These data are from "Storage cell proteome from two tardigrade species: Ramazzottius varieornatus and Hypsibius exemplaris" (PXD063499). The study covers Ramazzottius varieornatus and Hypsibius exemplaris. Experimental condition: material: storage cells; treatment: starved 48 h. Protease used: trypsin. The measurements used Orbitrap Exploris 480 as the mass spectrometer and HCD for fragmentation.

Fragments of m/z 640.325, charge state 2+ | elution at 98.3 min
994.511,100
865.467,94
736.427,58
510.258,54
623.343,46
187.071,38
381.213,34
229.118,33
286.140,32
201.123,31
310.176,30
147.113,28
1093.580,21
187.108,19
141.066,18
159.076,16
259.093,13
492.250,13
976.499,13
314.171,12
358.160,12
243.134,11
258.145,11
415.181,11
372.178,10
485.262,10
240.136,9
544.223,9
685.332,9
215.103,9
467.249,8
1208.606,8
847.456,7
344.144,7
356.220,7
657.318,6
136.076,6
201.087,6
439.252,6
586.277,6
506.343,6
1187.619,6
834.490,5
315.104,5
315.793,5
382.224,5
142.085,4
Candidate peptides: {"ADVEELIEAYK": 0.99}
Molecular formula: C57H90N12O21; Calculated monoisotopic mass: 1278.6343 Da; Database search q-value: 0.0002; Source protein: Fructose-1,6-bisphosphatase isozyme 2 (RvY_18926-1, A0A1D1W7T2); Protein positions: 332-342; Taxon: Ramazzottius varieornatus; Measured neutral mass: 1278.635 Da
Interpreted peaks:
994.511,y8
865.467,y7
736.427,y6
510.258,y4
623.343,y5
187.071,b2
381.213,y3
229.118,int(VE)
286.140,b3
201.123,int(VE-CO)
310.176,y2
147.113,y1
1093.580,y9
187.108,int(DV-CO)
159.076,a2
259.093,int(EE)
492.250,y4-H2O
976.499,y8-H2O
314.171,int(IEA)
358.160,int(VEE)
243.134,int(EL)
258.145,a3
415.181,b4
372.178,int(EEL)
485.262,int(EELI)
544.223,b5
215.103,int(DV)
1208.606,y10
847.456,y7-H2O
344.144,int(DVE)
356.220,int(ELI)
657.318,b6
136.076,imm. Y
201.087,int(EA)